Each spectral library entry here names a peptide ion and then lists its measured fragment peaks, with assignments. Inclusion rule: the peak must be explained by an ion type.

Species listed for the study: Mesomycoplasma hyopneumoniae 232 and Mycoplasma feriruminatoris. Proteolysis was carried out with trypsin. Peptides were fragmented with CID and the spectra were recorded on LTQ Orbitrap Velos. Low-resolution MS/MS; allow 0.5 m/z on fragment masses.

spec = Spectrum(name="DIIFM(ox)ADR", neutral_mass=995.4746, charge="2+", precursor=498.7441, mz_values=np.array([201.11,229.08,290.26,324.27,342.20,361.23,384.73,441.38,508.30,636.27,655.37,656.35,707.40,768.45,769.40]), intensity_values=np.array([33,28,4,2,23,10,61,15,24,6,100,7,3,79,5]), annotation=["a2","b2","y2","b3-H2O","b3","y3","y6++","y7++","y4","b5","y5","y5 13C","b6","y6","y6 13C"])
ID confidence: high, 99%

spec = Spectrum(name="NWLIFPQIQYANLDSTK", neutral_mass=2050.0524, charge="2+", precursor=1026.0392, mz_values=np.array([301.03,397.28,414.17,415.23,510.26,527.28,528.35,646.44,657.38,658.40,674.42,675.38,677.46,689.54,748.31,754.36,762.88,911.53,912.49,1140.76,1141.62,1152.71,1153.67,1280.82,1303.67,1304.71,1359.68,1377.75,1378.80,1524.86,1525.85,1638.02,1639.02,1751.14]), intensity_values=np.array([6,3,25,9,2,16,2,5,13,4,13,4,4,13,7,3,13,16,8,3,3,8,4,6,4,3,5,100,72,61,43,12,13,3]), annotation=["b2","b3-NH3","b3","b3 13C","b4-NH3","b4","b4 13C","a5","b5-NH3","b5-NH3 13C","b5","b5 13C","y6","y12++","y7","b6-NH3","y13++","y8","y8 13C","b9","b9 13C","y10","y10 13C","y11","b10","b10 13C","y12-H2O","y12","y12 13C","y13","y13 13C","y14","y14 13C","y15"])
ID confidence: fairly high, 90%